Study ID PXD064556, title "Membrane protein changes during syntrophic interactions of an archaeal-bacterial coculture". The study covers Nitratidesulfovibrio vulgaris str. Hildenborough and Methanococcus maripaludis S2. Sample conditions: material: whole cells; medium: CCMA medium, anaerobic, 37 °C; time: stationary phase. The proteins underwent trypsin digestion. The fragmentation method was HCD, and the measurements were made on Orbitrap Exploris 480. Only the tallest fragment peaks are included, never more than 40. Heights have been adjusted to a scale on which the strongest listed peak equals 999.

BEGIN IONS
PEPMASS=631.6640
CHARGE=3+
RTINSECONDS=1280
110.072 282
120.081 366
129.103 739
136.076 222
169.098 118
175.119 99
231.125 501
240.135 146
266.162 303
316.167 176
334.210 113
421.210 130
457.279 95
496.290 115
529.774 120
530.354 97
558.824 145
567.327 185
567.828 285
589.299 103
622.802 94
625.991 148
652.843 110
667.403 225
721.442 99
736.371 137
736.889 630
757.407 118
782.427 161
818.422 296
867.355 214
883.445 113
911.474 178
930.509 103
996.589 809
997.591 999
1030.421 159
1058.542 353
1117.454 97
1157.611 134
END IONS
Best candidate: KEYPAFVFEDHNIRK
How sure: confident, 99%
Formula: C88H129N23O24 | Theoretical neutral mass: 1891.9581 Da | Precursor mass error: +6.4 ppm | Intensity explained: 50% | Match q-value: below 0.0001 | From protein: Small ribosomal subunit protein uS3 (rpsC, Q72CH4) | Protein positions: 26-40 | Taxon: Nitratidesulfovibrio vulgaris | Order not shown by the fragments: K1-E2, P4-A5, H11-K15
Explained peaks: 110.07 immonium H, 120.08 immonium F, 129.10 y1-H2O, 136.08 immonium Y, 169.10 int(PA), 240.14 b2-H2O, 316.17 int(PAF), 421.21 b3, 529.77 y8²⁺, 589.30 b5, 625.99 prec-NH3³⁺, 652.84 y10²⁺, 667.40 y5, 736.37 b6, 736.89 y12²⁺, 782.43 y6, 818.42 y13²⁺, 911.47 y7, 1058.54 y8, 1157.61 y9